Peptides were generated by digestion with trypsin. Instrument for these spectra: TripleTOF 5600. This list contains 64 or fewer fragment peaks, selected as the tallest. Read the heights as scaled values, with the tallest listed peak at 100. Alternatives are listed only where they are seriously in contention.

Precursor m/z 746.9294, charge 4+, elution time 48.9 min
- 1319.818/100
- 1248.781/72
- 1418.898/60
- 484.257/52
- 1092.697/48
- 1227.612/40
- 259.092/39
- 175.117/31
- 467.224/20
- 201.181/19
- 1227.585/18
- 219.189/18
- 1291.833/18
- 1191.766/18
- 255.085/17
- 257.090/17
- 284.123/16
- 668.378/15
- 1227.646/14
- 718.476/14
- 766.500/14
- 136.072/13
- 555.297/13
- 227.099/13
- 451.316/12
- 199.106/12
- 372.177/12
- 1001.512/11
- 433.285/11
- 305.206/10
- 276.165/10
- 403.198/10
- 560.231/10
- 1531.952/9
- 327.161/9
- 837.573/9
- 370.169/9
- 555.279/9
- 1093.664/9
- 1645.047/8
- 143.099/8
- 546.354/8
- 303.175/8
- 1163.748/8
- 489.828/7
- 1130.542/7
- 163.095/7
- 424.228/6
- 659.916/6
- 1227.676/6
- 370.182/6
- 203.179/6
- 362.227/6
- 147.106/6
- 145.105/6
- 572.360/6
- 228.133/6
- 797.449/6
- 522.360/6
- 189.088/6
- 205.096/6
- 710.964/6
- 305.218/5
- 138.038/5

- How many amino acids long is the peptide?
  23 residues in total.

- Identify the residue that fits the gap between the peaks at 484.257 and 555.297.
  Gap of 71.040 observed, consistent with residue mass 71.037 for alanine (A).

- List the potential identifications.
  [iTRAQ8plex]-K[iTRAQ8plex]GALNVGAVLILPEGFELAPPDR
Est. probability: 0.99

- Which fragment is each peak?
  175.117 → y1
205.096 → int(GF)
228.133 → int(LN)
284.123 → int(PEG)
370.169 → y3-NH3
433.285 → b3^2
467.224 → y4-NH3
484.257 → y4
489.828 → b4^2
555.297 → y5
560.231 → int(PEGFE)
668.378 → y6
766.500 → b10^2
837.573 → a3
1001.512 → y9
1092.697 → b5
1130.542 → y10
1191.766 → b6
1227.612 → y11
1248.781 → b7
1291.833 → a8
1319.818 → b8
1418.898 → b9
1531.952 → b10
1645.047 → b11

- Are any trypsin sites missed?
  Yes, 1: after K1.